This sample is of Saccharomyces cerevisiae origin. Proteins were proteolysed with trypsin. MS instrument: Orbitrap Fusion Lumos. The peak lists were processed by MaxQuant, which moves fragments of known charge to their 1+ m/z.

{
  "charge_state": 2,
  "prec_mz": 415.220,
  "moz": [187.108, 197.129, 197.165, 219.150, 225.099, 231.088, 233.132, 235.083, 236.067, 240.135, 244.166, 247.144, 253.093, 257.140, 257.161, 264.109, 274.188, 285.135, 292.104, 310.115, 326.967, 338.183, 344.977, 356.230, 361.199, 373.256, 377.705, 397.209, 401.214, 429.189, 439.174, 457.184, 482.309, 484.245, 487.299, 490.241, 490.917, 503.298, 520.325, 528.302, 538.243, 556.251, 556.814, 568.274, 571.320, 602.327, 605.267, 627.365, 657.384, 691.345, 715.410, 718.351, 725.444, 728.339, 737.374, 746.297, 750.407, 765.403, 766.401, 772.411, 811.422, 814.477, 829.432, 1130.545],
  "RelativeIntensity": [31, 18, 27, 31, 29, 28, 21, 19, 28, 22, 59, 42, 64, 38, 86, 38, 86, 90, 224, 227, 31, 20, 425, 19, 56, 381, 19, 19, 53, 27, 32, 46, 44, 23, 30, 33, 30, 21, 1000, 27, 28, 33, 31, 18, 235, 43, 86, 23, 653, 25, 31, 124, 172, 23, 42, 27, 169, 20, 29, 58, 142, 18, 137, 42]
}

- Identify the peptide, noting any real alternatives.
  GDHFVVR (99%)

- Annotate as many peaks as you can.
  219.15  internal FV-CO
225.10  internal DH-CO
247.14  internal FV
253.09  internal DH
257.14  internal HF-CO
257.16  y2-NH3
274.19  y2
285.14  internal HF
292.10  b3-H2O
310.12  b3
356.23  y3-NH3
373.26  y3
377.71  y6-H2O^2
429.19  a4
439.17  b4-H2O
457.18  b4
503.30  y4-NH3
520.33  y4
538.24  b5-H2O
556.25  b5
657.38  y5
772.41  y6
829.43  precursor

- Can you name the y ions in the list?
  y2, y3, y4, y5 and y6.

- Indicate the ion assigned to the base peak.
  Ion: y4. m/z: 520.325. Corresponds to the last 4 residues (FVVR), charge 1+.

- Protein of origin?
  Cell division control protein 48 (CDC48, P25694), residues 159 to 165.

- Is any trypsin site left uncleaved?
  Zero missed sites.